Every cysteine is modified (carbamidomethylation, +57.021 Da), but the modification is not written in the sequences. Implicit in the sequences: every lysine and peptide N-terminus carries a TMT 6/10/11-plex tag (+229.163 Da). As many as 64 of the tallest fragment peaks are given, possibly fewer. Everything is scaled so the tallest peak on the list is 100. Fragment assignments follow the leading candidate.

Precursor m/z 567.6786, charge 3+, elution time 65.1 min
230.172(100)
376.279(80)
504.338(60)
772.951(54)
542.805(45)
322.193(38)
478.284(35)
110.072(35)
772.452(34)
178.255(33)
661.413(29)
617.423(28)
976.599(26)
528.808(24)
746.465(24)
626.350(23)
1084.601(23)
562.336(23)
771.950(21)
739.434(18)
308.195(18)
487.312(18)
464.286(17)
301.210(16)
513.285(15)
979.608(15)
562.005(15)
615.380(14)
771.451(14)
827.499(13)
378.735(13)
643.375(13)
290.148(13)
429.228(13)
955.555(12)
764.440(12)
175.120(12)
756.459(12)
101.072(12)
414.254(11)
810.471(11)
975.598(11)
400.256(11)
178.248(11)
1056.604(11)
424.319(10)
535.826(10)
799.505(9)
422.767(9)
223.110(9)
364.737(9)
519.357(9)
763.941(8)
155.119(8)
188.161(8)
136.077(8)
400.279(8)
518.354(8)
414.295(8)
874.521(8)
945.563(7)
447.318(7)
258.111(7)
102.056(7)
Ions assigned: y1 (376.279); y2 (504.338); y3 (617.423); y4 (746.465); y5 (874.521); y6 (945.563); b3 (643.375); b3++ (322.193); b4 (756.459); b4++ (378.735); b5 (827.499); b5++ (414.254); b6 (955.555); b6++ (478.284); b7 (1084.601); b7++ (542.805); y2-NH3 (487.312); b3-NH3 (626.350); b4-NH3 (739.434); b5-NH3 (810.471); a3 (615.380); a5 (799.505); a7 (1056.604); p-NH3+++ (562.005); internal QE (258.111); immonium Q (101.072); immonium E (102.056); intact tag (230.172); p-NH3+++ isotope (562.336)
ID: RQELAQEIQK
How sure: very strong, 99%
Lower-ranked matches: none
Explained intensity: 56%
Bond coverage: 7 of 9
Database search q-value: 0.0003
Observed mass: 1700.014 Da
Residues the ladder does not order: R1-E3

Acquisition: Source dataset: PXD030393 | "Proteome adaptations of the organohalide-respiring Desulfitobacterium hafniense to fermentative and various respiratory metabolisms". The sample originates from Desulfitobacterium hafniense DCB-2. Sample details: strain: DCB-2; material: cells; extract: OFF-Gel peptide fraction; fraction: 05. The peptides come from proteins digested with trypsin. MS2 spectra: HCD, acquired on Orbitrap Fusion Lumos.